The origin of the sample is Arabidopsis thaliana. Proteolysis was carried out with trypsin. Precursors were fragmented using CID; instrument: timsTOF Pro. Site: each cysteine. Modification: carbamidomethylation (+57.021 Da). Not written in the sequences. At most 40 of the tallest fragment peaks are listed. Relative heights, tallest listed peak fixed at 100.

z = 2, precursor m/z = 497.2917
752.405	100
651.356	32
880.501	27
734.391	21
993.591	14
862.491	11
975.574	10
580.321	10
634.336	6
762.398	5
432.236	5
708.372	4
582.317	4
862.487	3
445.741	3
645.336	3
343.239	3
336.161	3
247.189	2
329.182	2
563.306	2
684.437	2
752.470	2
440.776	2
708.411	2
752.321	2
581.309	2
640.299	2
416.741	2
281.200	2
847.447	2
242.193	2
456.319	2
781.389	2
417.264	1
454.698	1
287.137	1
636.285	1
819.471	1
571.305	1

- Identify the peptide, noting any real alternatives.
    LKTAYLER (secure)

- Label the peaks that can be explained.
  y4 580.32, y5 651.36, y6 752.41, y7 880.50, b3 343.24, b7 819.47, y2-NH3 287.14, y6-H2O 734.39, y7-H2O 862.49, p 993.59, internal TAY 336.16